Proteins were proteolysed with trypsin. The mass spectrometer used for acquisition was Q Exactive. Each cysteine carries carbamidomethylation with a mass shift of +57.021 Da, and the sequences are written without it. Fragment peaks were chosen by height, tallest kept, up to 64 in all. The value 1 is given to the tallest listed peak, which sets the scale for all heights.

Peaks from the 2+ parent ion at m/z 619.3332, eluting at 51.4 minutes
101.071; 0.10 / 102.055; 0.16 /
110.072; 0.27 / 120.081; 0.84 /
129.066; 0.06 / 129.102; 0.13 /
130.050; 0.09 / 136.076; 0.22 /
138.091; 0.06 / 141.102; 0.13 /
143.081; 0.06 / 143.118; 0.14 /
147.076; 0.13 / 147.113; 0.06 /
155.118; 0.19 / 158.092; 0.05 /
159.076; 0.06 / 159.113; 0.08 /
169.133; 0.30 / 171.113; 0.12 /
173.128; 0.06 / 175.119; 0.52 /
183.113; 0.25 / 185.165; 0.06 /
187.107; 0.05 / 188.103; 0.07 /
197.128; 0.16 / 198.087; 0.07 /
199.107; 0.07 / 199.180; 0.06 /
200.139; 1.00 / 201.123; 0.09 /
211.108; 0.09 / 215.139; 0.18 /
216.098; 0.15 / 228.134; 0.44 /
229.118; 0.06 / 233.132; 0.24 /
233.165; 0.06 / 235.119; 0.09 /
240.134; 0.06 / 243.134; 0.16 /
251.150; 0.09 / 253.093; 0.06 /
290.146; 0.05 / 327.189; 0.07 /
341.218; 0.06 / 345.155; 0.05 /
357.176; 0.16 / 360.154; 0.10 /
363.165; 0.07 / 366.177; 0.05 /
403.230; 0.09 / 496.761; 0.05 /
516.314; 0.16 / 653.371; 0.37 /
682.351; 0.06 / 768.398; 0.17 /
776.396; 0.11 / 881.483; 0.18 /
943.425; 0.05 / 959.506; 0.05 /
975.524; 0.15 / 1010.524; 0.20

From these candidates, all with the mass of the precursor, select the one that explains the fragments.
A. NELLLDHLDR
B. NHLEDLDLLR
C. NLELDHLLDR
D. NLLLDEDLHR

NLELDHLLDR, choice C. The matched b and y ions number 6 for A, 2 for B, 11 for C and 4 for D.

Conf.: confident, 99%
Peak annotations:
ion	m/z
y1	175.119
y2	290.146
y3	403.230
y4	516.314
y5	653.371
y5^2	327.189
y6	768.398
y7	881.483
y8	1010.524
b2	228.134
b3	357.176
y1-NH3	158.092
y8-H2O^2	496.761
b2-NH3	211.108
a2	200.139
LD-CO internal	201.123
LE-CO internal	215.139
LD internal	229.118
LE internal	243.134
HL internal	251.150
DH internal	253.093
LDH internal	366.177
immonium E	102.055
immonium H	110.072